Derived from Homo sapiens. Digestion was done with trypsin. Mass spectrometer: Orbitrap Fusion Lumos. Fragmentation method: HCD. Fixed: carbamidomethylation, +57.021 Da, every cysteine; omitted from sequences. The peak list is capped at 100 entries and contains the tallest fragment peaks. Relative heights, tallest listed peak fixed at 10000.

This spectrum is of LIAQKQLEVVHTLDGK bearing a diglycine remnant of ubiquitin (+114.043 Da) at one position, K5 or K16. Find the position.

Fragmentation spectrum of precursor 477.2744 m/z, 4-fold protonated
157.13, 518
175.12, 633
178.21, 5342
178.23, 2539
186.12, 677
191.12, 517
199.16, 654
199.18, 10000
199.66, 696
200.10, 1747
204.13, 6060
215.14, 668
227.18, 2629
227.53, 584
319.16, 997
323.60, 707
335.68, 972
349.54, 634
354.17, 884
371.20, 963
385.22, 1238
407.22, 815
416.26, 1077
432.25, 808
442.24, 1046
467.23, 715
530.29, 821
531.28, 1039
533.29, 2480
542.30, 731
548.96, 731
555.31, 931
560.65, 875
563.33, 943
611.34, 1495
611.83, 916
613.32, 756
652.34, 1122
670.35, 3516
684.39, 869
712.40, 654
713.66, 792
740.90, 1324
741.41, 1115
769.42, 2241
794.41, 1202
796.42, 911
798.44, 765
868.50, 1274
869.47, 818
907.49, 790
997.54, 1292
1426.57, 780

K5 bears the modification, and the peptide is LIAQK(+114.04)QLEVVHTLDGK. The site that agrees with y2 at 204.13, y5 at 533.29 and y6 at 670.35 is K5 and not K16.

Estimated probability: 99%
Fragment ions: 186.12 y2-H2O | 199.18 a2 | 200.10 int AQ | 204.13 y2 | 215.14 int TL | 227.18 b2 | 319.16 y3 | 335.68 y6^2+ | 385.22 y7^2+ | 432.25 y4 | 442.24 int AQK(+114.04) | 467.23 int HTLD | 533.29 y5 | 560.65 y14^3+ | 611.34 y11-NH3^2+ | 652.34 y6-H2O | 670.35 y6 | 740.90 y12^2+ | 769.42 y7 | 796.42 y13-NH3^2+ | 868.50 y8 | 997.54 y9